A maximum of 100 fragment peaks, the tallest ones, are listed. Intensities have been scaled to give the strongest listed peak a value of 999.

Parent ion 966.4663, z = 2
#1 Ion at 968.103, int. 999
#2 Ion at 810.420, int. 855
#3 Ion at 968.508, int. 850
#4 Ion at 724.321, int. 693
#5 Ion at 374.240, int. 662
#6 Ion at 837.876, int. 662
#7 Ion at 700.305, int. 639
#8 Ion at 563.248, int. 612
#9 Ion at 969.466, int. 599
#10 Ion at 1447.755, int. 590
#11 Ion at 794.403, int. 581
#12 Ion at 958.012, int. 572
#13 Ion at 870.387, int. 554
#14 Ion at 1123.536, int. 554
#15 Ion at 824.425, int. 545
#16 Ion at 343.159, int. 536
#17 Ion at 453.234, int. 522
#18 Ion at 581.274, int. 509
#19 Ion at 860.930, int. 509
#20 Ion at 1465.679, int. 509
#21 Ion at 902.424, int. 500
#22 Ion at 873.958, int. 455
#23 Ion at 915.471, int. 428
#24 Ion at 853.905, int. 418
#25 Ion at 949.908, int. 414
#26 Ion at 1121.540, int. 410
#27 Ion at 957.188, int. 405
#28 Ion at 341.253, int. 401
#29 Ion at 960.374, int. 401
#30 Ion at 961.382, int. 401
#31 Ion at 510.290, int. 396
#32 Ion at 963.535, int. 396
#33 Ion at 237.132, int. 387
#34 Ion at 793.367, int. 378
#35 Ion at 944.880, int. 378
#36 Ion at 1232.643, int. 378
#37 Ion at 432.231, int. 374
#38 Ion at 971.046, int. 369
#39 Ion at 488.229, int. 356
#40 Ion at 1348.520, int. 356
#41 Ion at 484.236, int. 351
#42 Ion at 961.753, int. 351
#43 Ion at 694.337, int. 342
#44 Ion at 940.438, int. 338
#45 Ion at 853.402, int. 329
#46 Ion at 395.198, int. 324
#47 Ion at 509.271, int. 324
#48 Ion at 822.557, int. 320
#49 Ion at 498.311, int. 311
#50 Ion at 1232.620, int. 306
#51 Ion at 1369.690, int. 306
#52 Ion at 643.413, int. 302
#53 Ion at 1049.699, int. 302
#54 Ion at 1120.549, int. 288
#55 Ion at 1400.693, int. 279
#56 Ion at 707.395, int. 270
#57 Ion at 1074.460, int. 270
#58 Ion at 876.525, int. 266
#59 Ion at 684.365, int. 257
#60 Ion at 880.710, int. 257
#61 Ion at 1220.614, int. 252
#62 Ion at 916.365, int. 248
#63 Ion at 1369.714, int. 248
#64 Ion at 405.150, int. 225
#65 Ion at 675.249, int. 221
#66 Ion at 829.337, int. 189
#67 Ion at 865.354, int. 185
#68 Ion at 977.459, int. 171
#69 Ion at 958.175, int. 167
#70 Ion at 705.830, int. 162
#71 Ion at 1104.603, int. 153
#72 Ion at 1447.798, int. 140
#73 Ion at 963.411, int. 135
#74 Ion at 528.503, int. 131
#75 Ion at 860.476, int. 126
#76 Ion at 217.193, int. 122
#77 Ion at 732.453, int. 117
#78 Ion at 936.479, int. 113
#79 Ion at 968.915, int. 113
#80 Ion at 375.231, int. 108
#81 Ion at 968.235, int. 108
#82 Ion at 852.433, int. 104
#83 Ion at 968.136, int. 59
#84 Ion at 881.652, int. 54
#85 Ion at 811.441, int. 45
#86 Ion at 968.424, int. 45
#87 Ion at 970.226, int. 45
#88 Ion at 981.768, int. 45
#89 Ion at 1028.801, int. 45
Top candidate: GNDLYHEMIESGVINLK
Probability: 25%
Other candidates: something unlisted, 75%
Observed mass: 1930.918 Da
Annotated peaks: 374.24 y3, 643.41 y6, 1232.64 y11, 1369.71 y12, 563.25 b5, 700.31 b6, 829.34 b7, 960.37 b8, 961.38 b8 isotope

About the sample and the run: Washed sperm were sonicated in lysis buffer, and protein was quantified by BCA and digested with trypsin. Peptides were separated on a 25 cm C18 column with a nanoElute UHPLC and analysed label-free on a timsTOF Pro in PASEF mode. Sample conditions: organism: Macaca fascicularis; material: sperm. For digestion, trypsin was used. Data were collected on timsTOF Pro.